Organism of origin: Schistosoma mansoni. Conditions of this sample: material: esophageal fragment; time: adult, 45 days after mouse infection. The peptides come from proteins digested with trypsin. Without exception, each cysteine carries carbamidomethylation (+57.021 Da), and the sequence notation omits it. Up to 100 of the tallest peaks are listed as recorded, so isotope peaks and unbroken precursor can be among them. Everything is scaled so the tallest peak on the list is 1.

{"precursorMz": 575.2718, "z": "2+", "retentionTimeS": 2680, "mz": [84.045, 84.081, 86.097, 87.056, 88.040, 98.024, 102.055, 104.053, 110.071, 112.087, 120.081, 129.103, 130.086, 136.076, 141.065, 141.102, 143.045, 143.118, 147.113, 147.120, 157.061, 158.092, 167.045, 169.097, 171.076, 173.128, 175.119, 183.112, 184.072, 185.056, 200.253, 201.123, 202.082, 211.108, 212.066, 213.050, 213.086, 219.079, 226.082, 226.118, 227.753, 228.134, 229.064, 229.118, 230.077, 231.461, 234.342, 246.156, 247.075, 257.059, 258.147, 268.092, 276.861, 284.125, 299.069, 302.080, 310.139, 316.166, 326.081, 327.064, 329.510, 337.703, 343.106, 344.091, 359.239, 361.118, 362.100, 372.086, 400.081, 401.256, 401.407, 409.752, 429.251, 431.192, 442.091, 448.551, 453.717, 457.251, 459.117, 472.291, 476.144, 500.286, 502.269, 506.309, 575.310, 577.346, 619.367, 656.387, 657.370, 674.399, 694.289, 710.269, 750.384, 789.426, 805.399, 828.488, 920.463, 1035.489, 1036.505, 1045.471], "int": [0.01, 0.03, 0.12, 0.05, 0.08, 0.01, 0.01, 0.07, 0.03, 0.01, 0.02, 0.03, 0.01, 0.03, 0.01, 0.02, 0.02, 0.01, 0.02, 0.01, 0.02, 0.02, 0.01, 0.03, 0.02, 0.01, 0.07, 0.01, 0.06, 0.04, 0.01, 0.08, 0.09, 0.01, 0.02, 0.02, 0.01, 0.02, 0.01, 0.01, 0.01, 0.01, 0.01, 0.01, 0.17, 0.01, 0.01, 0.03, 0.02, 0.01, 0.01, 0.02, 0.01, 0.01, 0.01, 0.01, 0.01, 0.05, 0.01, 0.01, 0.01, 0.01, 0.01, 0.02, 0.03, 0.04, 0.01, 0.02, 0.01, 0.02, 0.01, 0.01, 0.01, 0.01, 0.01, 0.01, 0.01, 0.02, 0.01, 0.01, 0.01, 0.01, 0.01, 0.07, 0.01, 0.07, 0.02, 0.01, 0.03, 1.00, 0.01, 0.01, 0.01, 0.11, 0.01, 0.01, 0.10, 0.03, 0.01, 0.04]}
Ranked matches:
#1 NDMDPAFIAR	99%
PTMs: none; Chemical formula: C49H76N14O16S; Mass error: +0.5 ppm; Bonds covered: 9 of 9; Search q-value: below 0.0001; Residues the ladder does not order: none
Peak annotations: 674.399 -> y6, 230.077 -> b2, 86.097 -> imm L/I, 789.426 -> y7, 920.463 -> y8, 202.082 -> a2, 88.040 -> imm D, 577.346 -> y5, 175.119 -> y1, 104.053 -> imm M, 506.309 -> y4, 87.056 -> a1, 316.166 -> PAF internal, 361.118 -> b3, 169.097 -> PA internal, 657.370 -> y6-17, 246.156 -> y2, 359.239 -> y3, 1035.489 -> y9, 219.079 -> DM-28 internal, 120.081 -> imm F, 344.091 -> b3-17, 212.066 -> b2-18, 247.075 -> DM internal, 213.050 -> b2-17, 141.102 -> PA-28 internal, 158.092 -> y1-17, 429.251 -> PAFI internal, 343.106 -> b3-18, 459.117 -> b4-17, 500.286 -> PAFIA internal, 476.144 -> b4, 284.125 -> DPA internal, 362.100 -> DMD internal, 337.703 -> y6^2+, 213.086 -> DP internal, 112.087 -> imm R-17, 431.192 -> DPAF internal